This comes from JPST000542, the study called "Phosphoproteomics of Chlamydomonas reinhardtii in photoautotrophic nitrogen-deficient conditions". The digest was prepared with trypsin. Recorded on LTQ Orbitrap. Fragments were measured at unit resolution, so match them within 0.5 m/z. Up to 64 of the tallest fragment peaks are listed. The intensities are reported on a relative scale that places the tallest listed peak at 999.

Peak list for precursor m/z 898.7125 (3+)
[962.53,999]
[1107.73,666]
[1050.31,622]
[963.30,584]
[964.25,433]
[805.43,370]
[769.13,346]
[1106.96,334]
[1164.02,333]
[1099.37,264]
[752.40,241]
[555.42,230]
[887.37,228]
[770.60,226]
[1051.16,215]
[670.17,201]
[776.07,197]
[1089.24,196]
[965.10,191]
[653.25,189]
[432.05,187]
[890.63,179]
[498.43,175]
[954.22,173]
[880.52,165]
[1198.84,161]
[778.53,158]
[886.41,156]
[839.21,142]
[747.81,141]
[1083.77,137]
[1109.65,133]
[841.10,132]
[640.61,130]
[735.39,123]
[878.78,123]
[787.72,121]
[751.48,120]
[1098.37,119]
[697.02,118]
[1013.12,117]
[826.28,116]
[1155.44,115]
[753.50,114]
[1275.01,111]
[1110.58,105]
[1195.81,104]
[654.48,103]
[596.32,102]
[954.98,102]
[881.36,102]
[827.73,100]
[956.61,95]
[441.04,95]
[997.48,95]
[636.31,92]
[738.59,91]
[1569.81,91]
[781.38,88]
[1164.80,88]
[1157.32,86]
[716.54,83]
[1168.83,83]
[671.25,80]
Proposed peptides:
#1 SNS[Phospho]LNGDM[Oxidation]GNDTLAVNDQPHWNAK, 55%
#2 S[Phospho]NSLNGDM[Oxidation]GNDTLAVNDQPHWNAK, 45%
Annotation (best match):
441.04  y7++
498.43  y8++ or b5-H3PO4
555.42  y9++ or b6-H3PO4
596.32  b5
636.31  b6-NH3
640.61  y11++
653.25  b6
670.17  b7-H3PO4
671.25  b7-H3PO4 M+1
697.02  y12++
738.59  y20+++ or y13-H2O++
747.81  y13++
752.40  y6
753.50  y6 M+1
880.52  y7
881.36  y7 M+1
890.63  y16++
954.22  b9-H2O
1050.31  y19++
1089.24  b20++
1106.96  y20++
1109.65  y9
1110.58  y9 M+1
1164.02  y21++
1275.01  b23++